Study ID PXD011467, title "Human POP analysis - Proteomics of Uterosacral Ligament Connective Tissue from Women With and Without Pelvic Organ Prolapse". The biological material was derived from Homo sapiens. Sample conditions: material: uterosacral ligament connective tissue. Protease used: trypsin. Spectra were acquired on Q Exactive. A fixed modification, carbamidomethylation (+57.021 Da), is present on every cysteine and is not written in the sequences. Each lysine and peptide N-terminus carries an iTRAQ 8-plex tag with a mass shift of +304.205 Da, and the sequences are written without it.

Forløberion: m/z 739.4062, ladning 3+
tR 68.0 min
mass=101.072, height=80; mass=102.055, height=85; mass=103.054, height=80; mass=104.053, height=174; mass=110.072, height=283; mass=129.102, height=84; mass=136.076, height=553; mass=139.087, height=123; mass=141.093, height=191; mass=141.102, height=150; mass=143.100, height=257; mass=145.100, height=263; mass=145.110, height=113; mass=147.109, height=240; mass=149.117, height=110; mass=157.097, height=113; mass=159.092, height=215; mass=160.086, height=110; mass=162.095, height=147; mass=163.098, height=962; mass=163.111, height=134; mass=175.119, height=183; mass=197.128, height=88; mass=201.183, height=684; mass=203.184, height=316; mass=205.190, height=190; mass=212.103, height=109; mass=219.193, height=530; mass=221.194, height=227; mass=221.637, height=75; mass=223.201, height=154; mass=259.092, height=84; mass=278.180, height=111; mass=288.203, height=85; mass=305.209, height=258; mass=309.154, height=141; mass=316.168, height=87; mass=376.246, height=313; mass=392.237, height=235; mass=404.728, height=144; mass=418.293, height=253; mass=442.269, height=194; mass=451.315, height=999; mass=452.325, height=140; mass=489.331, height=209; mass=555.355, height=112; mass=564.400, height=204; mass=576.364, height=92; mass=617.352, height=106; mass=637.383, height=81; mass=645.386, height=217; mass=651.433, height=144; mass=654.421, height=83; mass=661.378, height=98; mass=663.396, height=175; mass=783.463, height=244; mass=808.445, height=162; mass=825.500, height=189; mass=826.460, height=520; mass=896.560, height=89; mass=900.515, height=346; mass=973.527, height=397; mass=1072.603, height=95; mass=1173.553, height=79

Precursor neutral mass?
Neutral mass: 2215.197 Da; formula: (m/z − 1.00728) × 3.

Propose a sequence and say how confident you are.
1. AISSYFVSTMSSSIK: secure

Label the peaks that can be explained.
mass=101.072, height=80 n/a; mass=102.055, height=85 n/a; mass=103.054, height=80 n/a; mass=104.053, height=174 immonium M; mass=110.072, height=283 n/a; mass=129.102, height=84 n/a; mass=136.076, height=553 immonium Y; mass=139.087, height=123 n/a; mass=141.093, height=191 n/a; mass=141.102, height=150 n/a; mass=143.100, height=257 n/a; mass=145.100, height=263 n/a; mass=145.110, height=113 n/a; mass=147.109, height=240 n/a; mass=149.117, height=110 n/a; mass=157.097, height=113 n/a; mass=159.092, height=215 n/a; mass=160.086, height=110 n/a; mass=162.095, height=147 n/a; mass=163.098, height=962 n/a; mass=163.111, height=134 n/a; mass=175.119, height=183 n/a; mass=197.128, height=88 n/a; mass=201.183, height=684 n/a; mass=203.184, height=316 n/a; mass=205.190, height=190 n/a; mass=212.103, height=109 n/a; mass=219.193, height=530 n/a; mass=221.194, height=227 n/a; mass=221.637, height=75 n/a; mass=223.201, height=154 n/a; mass=259.092, height=84 n/a; mass=278.180, height=111 n/a; mass=288.203, height=85 n/a; mass=305.209, height=258 intact tag; mass=309.154, height=141 n/a; mass=316.168, height=87 n/a; mass=376.246, height=313 b1; mass=392.237, height=235 n/a; mass=404.728, height=144 n/a; mass=418.293, height=253 n/a; mass=442.269, height=194 n/a; mass=451.315, height=999 y1; mass=452.325, height=140 n/a; mass=489.331, height=209 b2; mass=555.355, height=112 n/a; mass=564.400, height=204 y2; mass=576.364, height=92 b3; mass=617.352, height=106 n/a; mass=637.383, height=81 n/a; mass=645.386, height=217 b4-H2O; mass=651.433, height=144 y3; mass=654.421, height=83 n/a; mass=661.378, height=98 n/a; mass=663.396, height=175 b4; mass=783.463, height=244 n/a; mass=808.445, height=162 b5-H2O; mass=825.500, height=189 y5; mass=826.460, height=520 b5; mass=896.560, height=89 n/a; mass=900.515, height=346 n/a; mass=973.527, height=397 b6; mass=1072.603, height=95 b7; mass=1173.553, height=79 n/a

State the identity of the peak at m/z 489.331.
The peak at m/z 489.331 comes from b2, that is, the first 2 residues (AI), charge 1+.